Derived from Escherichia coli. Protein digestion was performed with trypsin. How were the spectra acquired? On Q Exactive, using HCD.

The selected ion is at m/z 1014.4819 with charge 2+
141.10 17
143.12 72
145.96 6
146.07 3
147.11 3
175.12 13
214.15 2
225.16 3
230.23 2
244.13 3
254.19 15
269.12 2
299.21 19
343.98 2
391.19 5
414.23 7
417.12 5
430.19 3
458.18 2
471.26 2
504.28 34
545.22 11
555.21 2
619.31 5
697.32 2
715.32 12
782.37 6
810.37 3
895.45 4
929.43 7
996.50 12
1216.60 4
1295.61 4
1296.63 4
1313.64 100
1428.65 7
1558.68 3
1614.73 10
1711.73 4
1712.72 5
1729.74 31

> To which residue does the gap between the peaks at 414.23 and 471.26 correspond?
The gap comes to 57.03. The residue that fits is glycine (G), residue mass 57.02.

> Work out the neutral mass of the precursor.
Evaluating 2 × (m/z − 1.00728) gives 2026.949 Da.

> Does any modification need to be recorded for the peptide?
Yes - carbamidomethylation on the N-terminus.

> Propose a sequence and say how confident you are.
(cam)-LKDGEDPGYTLYDLSER [85%]; else none of these [15%]

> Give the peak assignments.
175.12 → y1
391.19 → y3
504.28 → y4
619.31 → y5
782.37 → y6
895.45 → y7
996.50 → y8
1216.60 → y10
1313.64 → y11
1428.65 → y12
1614.73 → y14
1729.74 → y15
929.43 → y16++
299.21 → b2
414.23 → b3
471.26 → b4
715.32 → b6
1295.61 → y11-H2O
1711.73 → y15-H2O
1712.72 → y15-NH3
697.32 → b6-H2O
810.37 → b14-H2O++
143.12 → a1
244.13 → int KD
417.12 → int DGED
430.19 → int KDGE